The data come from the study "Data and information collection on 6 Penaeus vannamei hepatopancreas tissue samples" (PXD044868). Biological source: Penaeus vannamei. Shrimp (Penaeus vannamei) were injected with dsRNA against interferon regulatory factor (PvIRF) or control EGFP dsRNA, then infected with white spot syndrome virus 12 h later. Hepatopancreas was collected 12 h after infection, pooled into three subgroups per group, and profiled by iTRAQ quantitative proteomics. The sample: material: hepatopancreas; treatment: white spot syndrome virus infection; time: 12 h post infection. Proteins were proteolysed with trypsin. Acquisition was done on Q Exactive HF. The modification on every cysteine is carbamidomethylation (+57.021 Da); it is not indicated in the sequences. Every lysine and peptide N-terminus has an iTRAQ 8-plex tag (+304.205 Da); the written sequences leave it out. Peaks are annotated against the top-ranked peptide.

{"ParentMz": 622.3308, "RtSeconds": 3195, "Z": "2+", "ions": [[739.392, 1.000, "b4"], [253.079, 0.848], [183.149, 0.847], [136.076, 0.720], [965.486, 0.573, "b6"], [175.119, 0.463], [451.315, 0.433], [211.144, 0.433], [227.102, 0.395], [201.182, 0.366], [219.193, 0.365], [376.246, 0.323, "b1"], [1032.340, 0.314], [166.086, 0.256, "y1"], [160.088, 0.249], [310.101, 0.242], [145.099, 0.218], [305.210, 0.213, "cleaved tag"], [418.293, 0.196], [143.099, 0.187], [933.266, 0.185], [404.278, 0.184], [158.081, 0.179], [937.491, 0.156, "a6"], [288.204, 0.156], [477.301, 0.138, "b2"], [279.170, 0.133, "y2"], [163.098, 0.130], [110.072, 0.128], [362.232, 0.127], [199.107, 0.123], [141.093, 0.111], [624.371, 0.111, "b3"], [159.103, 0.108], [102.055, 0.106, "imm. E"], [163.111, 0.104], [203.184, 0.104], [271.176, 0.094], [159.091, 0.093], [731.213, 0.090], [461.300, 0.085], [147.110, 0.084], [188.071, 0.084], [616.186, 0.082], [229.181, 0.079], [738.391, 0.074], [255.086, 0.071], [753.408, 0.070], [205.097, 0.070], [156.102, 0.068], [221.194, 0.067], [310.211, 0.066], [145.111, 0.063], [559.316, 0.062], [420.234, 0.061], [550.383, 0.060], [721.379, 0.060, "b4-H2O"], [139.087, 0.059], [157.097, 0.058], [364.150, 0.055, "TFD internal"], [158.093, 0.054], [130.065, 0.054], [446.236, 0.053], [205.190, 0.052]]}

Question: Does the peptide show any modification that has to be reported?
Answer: No modifications to list.

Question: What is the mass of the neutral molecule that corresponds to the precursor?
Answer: Mass (neutral) 1242.647 Da, computed as (m/z − 1.00728) × 2.

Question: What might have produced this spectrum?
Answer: ATFDPEIF
Estimated confidence: firm

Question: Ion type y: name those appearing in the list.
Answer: y1 and y2.

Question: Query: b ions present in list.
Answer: b1, b2, b3, b4 and b6.

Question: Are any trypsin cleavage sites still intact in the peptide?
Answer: No missed sites.